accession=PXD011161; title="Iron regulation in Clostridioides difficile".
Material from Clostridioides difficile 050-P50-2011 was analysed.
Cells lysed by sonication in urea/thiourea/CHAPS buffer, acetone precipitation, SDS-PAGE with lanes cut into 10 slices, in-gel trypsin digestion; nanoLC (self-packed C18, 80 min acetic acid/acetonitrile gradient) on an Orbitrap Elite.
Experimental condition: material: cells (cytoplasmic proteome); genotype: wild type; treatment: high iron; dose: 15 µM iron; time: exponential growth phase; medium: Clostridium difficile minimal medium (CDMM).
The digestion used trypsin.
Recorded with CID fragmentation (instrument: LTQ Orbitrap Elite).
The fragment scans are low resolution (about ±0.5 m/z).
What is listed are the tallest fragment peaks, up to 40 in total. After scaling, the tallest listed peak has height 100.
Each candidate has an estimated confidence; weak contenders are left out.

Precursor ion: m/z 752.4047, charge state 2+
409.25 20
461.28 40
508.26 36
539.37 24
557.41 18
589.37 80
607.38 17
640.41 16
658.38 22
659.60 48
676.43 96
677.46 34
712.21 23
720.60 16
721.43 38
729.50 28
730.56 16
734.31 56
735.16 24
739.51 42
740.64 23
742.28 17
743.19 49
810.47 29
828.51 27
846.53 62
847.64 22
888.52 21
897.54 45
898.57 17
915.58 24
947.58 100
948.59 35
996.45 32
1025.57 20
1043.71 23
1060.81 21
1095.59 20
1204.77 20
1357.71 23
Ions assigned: y4 = 461.28, y6 = 589.37, y7 = 676.43, y9 = 846.53, y10 = 947.58, y11 = 1060.81, y13 = 1204.77, y14++ = 659.60, b6 = 557.41, b7 = 658.38, b9 = 828.51, b10 = 915.58, b15 = 1357.71, b6-H2O = 539.37, b7-H2O = 640.41, b8-H2O = 739.51, b9-H2O = 810.47, b10-H2O = 897.54, b12-H2O = 1025.57, a8 or y8-H2O = 729.50, b12 or y11-NH3 = 1043.71, p-H2O++ = 743.19, y7 isotope = 677.46, b8-H2O isotope = 740.64, y9 isotope = 847.64, b10-H2O isotope = 898.57, y10 isotope = 948.59
Peptide: GEIGSLTVASGASQVK - high
Modified residues: none | Calculated monoisotopic mass: 1502.7940 Da | Explained intensity: 75% | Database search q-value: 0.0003 | Order not shown by the fragments: G1-E2, G4-S5, V8-A9, G11-A12, S13-V15